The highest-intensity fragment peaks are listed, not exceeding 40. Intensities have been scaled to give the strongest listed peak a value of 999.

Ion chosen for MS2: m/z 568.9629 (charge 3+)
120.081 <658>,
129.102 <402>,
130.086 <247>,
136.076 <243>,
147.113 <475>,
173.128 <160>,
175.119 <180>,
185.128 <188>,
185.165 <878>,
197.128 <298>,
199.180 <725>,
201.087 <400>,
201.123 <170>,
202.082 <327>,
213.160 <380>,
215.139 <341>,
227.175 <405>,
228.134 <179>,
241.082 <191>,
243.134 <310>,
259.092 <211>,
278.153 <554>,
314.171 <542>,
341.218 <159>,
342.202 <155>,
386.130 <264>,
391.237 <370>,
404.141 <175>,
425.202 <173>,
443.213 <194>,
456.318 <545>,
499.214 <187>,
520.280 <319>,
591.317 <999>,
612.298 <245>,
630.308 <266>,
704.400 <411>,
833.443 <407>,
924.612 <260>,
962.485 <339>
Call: IINSDSIEEIAEIMK [99%]
Mods: none
Elemental formula: C73H125N17O27S
Theoretical neutral mass: 1703.8652 Da
Precursor error: +1.0 ppm
Backbone bonds with an ion: 11 of 14
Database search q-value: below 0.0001
From protein: Phosphotransferase enzyme II, A component (VSAL_II0825, B6ES93)
Location: 133-147
Taxon: Aliivibrio salmonicida
Measured neutral mass: 1703.867 Da
Ion assignments:
* 129.102 = y1-H2O
* 130.086 = y1-NH3
* 147.113 = y1
* 173.128 = int. SI-CO
* 185.128 = int. IA
* 199.180 = a2
* 201.087 = int. AE
* 201.123 = int. SI
* 202.082 = int. NS
* 215.139 = int. IE-CO
* 227.175 = b2
* 228.134 = int. IN
* 241.082 = int. EE-H2O
* 243.134 = int. IE
* 259.092 = int. EE
* 278.153 = y2
* 314.171 = int. EIA
* 341.218 = b3
* 391.237 = y3
* 404.141 = int. NSDS
* 443.213 = int. EEIA
* 520.280 = y4
* 591.317 = y5
* 612.298 = b6-H2O
* 630.308 = b6
* 704.400 = y6
* 833.443 = y7
* 962.485 = y8

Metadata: This sample is of Aliivibrio salmonicida LFI1238 origin. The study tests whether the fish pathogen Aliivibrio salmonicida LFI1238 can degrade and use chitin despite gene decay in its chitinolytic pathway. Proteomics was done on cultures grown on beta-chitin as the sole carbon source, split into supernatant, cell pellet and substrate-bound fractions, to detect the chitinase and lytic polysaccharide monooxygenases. Experimental condition: strain: LFI1238; medium: minimal medium with 1% beta-chitin as sole carbon source; time: mid-exponential phase. Protease used: trypsin. Fragment spectra were generated by HCD and measured on Q Exactive.